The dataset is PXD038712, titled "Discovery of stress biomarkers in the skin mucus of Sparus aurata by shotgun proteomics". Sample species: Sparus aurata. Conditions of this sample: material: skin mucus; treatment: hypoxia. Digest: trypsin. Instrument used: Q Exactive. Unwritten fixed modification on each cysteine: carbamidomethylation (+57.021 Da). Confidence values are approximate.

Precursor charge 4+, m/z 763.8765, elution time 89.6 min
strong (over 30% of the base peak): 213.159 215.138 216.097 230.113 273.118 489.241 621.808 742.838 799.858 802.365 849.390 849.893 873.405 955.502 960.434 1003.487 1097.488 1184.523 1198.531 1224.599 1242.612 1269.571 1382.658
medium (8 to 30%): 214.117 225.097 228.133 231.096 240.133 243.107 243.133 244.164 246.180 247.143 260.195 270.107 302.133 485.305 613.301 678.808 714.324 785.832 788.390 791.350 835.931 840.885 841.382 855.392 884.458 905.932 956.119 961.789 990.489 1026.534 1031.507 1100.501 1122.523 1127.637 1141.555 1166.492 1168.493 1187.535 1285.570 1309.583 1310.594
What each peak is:
489.241  y4
802.365  y7 +PTD
873.405  y8 +A
960.434  y9 +S
1097.488  y10 +H
1184.523  y11 +S
1285.570  y12 +T
678.808  y13²⁺ +A
714.324  y14²⁺ +A
742.838  y15²⁺ +G
799.858  y16²⁺ +N
849.390  y17²⁺ +V
905.932  y18²⁺ +I
884.458  b8
955.502  b9 +A
1026.534  b10 +A
1141.555  b11 +D
1242.612  b12 +T
621.808  b12²⁺
273.118  y2-NH3
855.392  y8-H2O
791.350  y16-NH3²⁺
840.885  y17-NH3²⁺
1382.658  y27-NH3²⁺
1224.599  b12-H2O
613.301  b12-NH3²⁺
244.164  a3
213.159  internal IV
214.117  internal VN
215.138  internal TI
225.097  internal SH
230.113  internal TQ
243.107  internal NGA
841.382  y17-NH3²⁺+i
849.893  y17²⁺+i
Proposed peptides:
- AVTQFSHLAADTIVNGAATSHSAPTDQADR: 99%
Mass error: +4.0 ppm; Intensity explained: 66%; Bonds covered: 17 of 29; Source protein: Huntingtin interacting protein 1 related (HIP1R, A0A671UNL4); Protein positions: 641-670; Taxon: Sparus aurata; Precursor neutral mass: 3051.477 Da